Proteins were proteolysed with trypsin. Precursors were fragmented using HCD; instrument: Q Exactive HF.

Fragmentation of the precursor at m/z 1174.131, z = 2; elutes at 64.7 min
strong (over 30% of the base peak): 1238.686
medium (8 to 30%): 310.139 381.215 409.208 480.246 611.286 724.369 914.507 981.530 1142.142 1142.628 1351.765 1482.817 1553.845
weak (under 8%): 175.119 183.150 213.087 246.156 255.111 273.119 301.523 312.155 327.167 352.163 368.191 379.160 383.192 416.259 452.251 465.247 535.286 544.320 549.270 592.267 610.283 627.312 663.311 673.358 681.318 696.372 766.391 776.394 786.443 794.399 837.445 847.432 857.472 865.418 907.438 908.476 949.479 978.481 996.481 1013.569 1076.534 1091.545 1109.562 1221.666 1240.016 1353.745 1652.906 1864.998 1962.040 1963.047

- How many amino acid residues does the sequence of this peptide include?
  The peptide has 24 residues.

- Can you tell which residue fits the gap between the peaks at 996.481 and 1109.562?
  Gap of 113.081 observed, consistent with residue mass 113.084 for leucine or isoleucine (L/I).

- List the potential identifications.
  1. IAGGSPPDVAMLPQVGAIEQAVAR (confident)

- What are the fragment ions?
  175.119 → y1
246.156 → y2
416.259 → y4
544.320 → y5
673.358 → y6
786.443 → y7
857.472 → y8
914.507 → y9
1013.569 → y10
1238.686 → y12
1351.765 → y13
1482.817 → y14
1553.845 → y15
1652.906 → y16
1864.998 → y18
1962.040 → y19
981.530 → y19²⁺
794.399 → b9
996.481 → b11
1109.562 → b12
1221.666 → y12-NH3
368.191 → b5-H2O
465.247 → b6-H2O
776.394 → b9-H2O
847.432 → b10-H2O
978.481 → b11-H2O
1091.545 → b12-H2O
213.087 → internal PD
273.119 → internal AGGS
310.139 → internal PPD
312.155 → internal PDV
383.192 → internal PDVA
409.208 → internal PPDV
480.246 → internal PPDVA
611.286 → internal PPDVAM
627.312 → internal PDVAML
1963.047 → y19 iso1

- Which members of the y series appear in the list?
  y1, y2, y4, y5, y6, y7, y8, y9, y10, y12, y13, y14, y15, y16, y18 and y19.

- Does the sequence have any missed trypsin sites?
  No missed cleavages.

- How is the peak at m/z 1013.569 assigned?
  The peak at m/z 1013.569 is the ion y10, which here means the last 10 residues (VGAIEQAVAR), charge 1+.

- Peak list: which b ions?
  b9, b11 and b12.